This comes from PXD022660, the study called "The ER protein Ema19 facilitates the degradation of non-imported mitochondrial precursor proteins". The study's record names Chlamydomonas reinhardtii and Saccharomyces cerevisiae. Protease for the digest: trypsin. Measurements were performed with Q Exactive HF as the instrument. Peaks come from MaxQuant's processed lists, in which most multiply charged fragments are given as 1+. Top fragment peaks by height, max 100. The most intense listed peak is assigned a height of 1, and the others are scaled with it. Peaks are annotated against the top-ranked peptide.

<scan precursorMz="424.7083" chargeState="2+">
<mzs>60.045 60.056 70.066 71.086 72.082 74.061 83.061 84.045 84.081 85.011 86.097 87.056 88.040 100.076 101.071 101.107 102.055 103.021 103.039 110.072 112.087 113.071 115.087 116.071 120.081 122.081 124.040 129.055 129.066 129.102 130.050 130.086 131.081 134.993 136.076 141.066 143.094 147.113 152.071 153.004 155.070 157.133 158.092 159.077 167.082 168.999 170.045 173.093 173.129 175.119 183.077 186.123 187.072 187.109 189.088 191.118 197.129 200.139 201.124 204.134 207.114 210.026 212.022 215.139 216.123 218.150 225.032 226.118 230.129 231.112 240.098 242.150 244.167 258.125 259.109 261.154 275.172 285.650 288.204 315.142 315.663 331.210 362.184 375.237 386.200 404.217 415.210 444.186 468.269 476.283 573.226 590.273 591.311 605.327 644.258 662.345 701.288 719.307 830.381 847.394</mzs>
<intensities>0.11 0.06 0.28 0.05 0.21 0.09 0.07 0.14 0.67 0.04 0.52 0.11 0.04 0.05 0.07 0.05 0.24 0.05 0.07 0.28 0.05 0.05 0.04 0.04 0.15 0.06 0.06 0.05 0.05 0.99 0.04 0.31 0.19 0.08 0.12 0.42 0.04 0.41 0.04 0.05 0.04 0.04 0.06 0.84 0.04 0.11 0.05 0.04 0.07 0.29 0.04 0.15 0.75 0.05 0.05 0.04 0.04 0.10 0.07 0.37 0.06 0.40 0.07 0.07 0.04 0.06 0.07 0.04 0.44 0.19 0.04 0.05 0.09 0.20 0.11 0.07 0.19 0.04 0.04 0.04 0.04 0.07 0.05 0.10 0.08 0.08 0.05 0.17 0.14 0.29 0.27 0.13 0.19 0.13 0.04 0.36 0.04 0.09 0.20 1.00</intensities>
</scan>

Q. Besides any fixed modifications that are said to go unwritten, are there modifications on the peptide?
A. No, there is none to report.

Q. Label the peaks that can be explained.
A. 60.045: imm S, 74.061: imm T, 84.045: imm E-H2O, 86.097: imm L/I, 88.040: imm D, 102.055: imm E, 112.087: imm R-NH3, 158.092: y1-NH3, 159.077: a2, 175.119: y1, 187.072: b2, 230.129: y4-NH3++, 240.098: b3-H2O, 288.204: y2, 375.237: y3, 476.283: y4, 591.311: y5, 662.345: y6

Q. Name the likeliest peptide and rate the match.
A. GEADTSLR
Reliability: 0.99

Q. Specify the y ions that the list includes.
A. y1, y2, y3, y4, y5 and y6.

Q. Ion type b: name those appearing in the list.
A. b2.